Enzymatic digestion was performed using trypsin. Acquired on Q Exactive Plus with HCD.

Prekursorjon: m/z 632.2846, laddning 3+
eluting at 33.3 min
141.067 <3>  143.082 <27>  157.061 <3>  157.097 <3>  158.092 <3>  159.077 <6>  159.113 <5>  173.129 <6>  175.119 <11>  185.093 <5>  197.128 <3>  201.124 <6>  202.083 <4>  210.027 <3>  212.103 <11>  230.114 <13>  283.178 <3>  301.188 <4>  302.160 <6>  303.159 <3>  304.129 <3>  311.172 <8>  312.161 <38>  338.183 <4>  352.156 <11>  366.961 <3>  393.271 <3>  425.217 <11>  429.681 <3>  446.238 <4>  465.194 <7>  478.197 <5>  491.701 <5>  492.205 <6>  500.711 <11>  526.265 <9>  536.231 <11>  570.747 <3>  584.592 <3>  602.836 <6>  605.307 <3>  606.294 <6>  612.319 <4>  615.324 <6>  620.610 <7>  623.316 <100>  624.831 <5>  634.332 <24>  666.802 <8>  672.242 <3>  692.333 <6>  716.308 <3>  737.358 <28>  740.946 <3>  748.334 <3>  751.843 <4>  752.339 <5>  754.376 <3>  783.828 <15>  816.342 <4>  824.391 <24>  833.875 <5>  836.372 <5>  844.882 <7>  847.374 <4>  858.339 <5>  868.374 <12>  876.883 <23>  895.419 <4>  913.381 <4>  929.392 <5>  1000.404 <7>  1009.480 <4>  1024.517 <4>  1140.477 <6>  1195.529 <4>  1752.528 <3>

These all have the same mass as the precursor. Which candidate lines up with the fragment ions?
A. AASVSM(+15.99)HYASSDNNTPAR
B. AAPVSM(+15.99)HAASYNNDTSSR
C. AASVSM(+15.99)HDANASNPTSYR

The peptide is AASVSM(+15.99)HDANASNPTSYR (C). b and y ions that find a matching peak: 7 for A, 3 for B and 19 for C.

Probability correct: 0.99
What each peak is: [(141.067, "AS-H2O internal"), (143.082, "b2"), (158.092, "y1-NH3"), (159.077, "AS internal"), (175.119, "y1"), (202.083, "SN internal"), (212.103, "b3-H2O"), (230.114, "b3"), (303.159, "y5-H2O++"), (311.172, "b4-H2O"), (312.161, "y5++"), (338.183, "y2"), (425.217, "y3"), (491.701, "b10-H2O++"), (492.205, "b10-NH3++"), (500.711, "b10++"), (526.265, "y4"), (536.231, "b11++"), (570.747, "b12-H2O++"), (605.307, "y5-H2O"), (606.294, "y5-NH3"), (623.316, "y5"), (666.802, "y12++"), (737.358, "y6"), (783.828, "y14++"), (824.391, "y7"), (844.882, "y16-CH4SO++"), (868.374, "b9-H2O"), (876.883, "y16++"), (895.419, "y8"), (1000.404, "b10"), (1009.480, "y9"), (1140.477, "b12-H2O"), (1195.529, "y11")]